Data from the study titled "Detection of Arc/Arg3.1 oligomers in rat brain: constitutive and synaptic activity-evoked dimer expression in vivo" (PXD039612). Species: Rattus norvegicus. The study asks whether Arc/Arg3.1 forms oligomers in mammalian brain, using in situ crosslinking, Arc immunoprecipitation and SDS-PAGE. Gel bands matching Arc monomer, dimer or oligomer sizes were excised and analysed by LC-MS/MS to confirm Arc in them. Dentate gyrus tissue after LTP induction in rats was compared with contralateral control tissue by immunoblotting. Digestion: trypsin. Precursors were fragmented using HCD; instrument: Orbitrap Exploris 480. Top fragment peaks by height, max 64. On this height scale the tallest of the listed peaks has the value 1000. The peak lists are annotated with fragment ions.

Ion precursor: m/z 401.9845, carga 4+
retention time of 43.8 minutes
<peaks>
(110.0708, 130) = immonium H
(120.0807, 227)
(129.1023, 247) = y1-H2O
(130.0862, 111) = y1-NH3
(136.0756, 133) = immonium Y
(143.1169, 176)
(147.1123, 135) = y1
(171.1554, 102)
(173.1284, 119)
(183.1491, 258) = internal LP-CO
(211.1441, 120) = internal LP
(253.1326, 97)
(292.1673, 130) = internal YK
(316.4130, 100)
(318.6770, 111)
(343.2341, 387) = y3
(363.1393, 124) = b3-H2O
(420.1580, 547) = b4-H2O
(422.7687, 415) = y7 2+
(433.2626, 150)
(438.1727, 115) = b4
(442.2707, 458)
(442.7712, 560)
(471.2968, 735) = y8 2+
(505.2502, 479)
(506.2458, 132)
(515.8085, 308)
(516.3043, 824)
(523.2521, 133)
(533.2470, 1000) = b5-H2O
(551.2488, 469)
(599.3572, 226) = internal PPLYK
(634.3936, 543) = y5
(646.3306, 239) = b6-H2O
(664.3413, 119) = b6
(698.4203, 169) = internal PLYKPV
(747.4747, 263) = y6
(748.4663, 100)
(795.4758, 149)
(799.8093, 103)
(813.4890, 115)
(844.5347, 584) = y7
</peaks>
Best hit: ENHGLLPPLYKPVK
Reliability: almost certain
Also possible: none
PTMs: none | Elemental formula: C76H121N19O19 | Calculated monoisotopic mass: 1603.9086 Da | Precursor mass error: +0.2 ppm | Bond coverage: 7 of 13 | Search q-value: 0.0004 | Source protein: Transmembrane protein 130 (Tmem130, A0ABK0M060) | Neutral mass: 1603.909 Da